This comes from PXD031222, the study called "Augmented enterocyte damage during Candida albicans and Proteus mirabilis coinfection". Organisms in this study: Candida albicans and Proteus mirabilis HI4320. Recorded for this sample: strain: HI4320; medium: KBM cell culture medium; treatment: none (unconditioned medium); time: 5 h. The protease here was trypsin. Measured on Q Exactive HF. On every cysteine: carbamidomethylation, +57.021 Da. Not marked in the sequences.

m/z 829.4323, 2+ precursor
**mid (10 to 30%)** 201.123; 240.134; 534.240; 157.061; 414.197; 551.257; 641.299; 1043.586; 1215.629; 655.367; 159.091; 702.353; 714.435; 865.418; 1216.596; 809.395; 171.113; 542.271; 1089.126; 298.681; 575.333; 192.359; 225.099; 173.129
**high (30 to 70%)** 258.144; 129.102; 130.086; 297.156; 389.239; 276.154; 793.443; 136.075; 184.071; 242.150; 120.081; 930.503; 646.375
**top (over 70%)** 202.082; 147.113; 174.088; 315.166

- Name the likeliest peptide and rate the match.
  NSLQGDIHFASVLEK
How sure: 0.99

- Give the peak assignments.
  {"y1": 147.11, "y2": 276.15, "y3": 389.24, "y5": 575.33, "y6": 646.38, "y7": 793.44, "y8": 930.50, "y9": 1043.59, "y11": 1215.63, "b2": 202.08, "b3": 315.17, "b8": 865.42, "y1-H2O": 129.10, "y1-NH3": 130.09, "y2-H2O": 258.14, "b2-H2O": 184.07, "b3-H2O": 297.16, "a2": 174.09, "int. SL-CO": 173.13, "int. SL": 201.12, "int. LQ": 242.15, "int. LQGD": 414.20, "F immonium": 120.08}

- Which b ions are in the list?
  b2, b3 and b8.

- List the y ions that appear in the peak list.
  y1, y2, y3, y5, y6, y7, y8, y9 and y11.

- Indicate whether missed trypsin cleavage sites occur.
  None present.

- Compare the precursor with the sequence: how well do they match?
  Error in ppm: +1.8 (calculated m/z 829.4308).